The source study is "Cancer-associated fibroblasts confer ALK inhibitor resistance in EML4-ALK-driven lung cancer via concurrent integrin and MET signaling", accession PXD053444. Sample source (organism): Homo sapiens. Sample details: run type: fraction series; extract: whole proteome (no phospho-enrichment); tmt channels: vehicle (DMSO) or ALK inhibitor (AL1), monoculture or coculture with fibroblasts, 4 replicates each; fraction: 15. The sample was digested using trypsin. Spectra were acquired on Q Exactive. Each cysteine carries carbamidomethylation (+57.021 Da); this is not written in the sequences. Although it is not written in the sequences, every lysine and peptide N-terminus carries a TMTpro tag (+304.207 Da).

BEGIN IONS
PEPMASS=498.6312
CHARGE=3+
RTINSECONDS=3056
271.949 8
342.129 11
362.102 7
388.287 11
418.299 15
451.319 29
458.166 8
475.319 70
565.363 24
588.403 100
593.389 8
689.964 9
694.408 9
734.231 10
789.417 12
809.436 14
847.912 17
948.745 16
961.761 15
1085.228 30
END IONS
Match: LGLPDENK
Reliability: 99%
PTMs: only the fixed ones
Molecular formula: C54[13C]14H114N12[15N]4O20
Error: -1.9 ppm
Cleavages seen: 7 of 7
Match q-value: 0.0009
Taxon: Homo sapiens
Observed mass: 1492.872 Da
Peak assignments:
internal PDE	342.129
b1	418.299
y1	451.319
b2	475.319
y2	565.363
b3	588.403
y3	694.408
y4	809.436